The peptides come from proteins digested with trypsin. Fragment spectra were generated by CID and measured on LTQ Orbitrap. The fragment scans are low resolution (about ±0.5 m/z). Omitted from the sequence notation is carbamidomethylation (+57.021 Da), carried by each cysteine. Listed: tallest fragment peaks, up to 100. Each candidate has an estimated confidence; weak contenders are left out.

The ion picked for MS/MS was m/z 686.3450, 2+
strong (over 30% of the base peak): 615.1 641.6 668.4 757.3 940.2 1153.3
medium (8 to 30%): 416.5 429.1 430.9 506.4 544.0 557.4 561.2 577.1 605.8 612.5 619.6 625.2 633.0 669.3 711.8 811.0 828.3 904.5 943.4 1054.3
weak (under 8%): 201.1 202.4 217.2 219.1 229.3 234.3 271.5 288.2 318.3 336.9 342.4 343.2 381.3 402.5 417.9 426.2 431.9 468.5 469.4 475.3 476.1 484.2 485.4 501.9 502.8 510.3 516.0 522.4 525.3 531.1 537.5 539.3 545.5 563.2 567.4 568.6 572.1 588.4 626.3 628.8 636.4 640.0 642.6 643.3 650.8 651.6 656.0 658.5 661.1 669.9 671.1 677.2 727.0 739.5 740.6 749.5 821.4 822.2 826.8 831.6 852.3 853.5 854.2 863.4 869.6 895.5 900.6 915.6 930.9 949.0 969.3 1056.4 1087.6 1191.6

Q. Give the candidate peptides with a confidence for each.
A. ALMIDAPVENVEA
P(correct): 99%

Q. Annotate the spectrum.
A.
- 561.2: y5
- 757.3: y7
- 828.3: y8
- 943.4: y9
- 1056.4: y10
- 429.1: b4
- 615.1: b6
- 940.2: b9
- 1054.3: b10
- 1153.3: b11
- 544.0: b5 or y5-NH3
- 811.0: b8 or y8-NH3

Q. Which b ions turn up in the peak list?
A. b4, b6, b9, b10 and b11.